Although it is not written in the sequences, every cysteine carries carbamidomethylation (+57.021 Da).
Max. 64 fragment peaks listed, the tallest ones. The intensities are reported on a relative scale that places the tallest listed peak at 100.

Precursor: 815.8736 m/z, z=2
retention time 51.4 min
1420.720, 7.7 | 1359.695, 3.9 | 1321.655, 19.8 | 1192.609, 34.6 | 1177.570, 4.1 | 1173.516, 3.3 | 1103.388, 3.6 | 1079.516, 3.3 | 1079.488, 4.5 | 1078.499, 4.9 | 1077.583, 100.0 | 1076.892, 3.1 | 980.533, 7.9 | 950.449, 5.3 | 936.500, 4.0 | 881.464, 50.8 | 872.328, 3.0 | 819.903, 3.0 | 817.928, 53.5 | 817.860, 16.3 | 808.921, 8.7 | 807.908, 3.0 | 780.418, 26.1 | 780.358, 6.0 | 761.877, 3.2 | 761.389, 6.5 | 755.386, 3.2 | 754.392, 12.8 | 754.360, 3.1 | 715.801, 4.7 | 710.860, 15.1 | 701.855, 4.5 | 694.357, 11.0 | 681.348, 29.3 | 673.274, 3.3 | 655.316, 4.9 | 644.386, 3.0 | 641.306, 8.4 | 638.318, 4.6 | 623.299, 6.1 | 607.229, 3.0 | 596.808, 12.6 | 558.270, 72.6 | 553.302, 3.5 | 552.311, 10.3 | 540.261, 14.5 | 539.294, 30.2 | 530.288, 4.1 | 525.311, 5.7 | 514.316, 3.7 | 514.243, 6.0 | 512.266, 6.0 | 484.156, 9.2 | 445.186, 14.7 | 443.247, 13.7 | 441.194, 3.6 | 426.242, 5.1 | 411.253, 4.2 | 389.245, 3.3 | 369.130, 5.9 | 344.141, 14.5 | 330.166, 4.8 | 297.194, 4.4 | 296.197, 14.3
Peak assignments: b3+ (369.130); b4+ (484.156); y12-NH3++ (623.299); y6+ (644.386); y14++ (780.358); b8+ (872.328)
Candidates:
1. AHCDGSMIDDLLGVK, probability 0.90
Precursor error: -10.1 ppm
Stretches of unproven order: H2-C3, G5-I8, D10-K15

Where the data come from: Sample conditions: organism: Macaca fascicularis; material: sperm. Protein cleavage by trypsin. Measured on timsTOF Pro.